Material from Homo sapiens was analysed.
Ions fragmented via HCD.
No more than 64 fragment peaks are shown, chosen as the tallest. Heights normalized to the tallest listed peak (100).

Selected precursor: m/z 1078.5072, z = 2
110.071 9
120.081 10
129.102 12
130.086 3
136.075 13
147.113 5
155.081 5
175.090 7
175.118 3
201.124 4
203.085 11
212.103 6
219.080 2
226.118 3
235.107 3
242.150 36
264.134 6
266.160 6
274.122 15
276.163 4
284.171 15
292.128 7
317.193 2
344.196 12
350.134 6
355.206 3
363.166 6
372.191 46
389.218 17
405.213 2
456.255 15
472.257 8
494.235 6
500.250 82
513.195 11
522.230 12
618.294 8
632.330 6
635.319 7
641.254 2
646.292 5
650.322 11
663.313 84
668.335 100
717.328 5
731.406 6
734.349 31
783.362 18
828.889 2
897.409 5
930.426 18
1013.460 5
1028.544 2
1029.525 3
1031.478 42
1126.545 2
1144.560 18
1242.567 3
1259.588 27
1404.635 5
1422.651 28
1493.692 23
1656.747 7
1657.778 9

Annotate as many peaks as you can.
147.113 = y1 | 284.171 = y2 | 355.206 = y3 | 456.255 = y4 | 668.335 = y6 | 783.362 = y7 | 930.426 = y8 | 1031.478 = y9 | 1144.560 = y10 | 1259.588 = y11 | 1422.651 = y12 | 1493.692 = y13 | 1656.747 = y14 | 372.191 = b3 | 500.250 = b4 | 663.313 = b5 | 734.349 = b6 | 897.409 = b7 | 129.102 = y1-H2O | 130.086 = y1-NH3 | 266.160 = y2-H2O | 650.322 = y6-H2O | 1013.460 = y9-H2O | 1126.545 = y10-H2O | 1242.567 = y11-NH3 | 1404.635 = y12-H2O | 646.292 = b5-NH3 | 717.328 = b6-NH3 | 344.196 = a3 | 472.257 = a4 | 635.319 = a5 | 235.107 = internal YA | 242.150 = internal LQ | 264.134 = internal QY-CO | 292.128 = internal QY | 350.134 = internal AYD | 363.166 = internal QYA | 389.218 = internal FLQ | 405.213 = internal LQY | 513.195 = internal YAYD | 522.230 = internal PDTAH | 110.071 = imm H | 120.081 = imm F | 136.075 = imm Y

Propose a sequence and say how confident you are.
#1 (pyro)-QFLQYAYDITFDPDTAHK (probable)

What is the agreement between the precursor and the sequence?
Calculation gives m/z 1078.5022, hence an error of +4.6 ppm.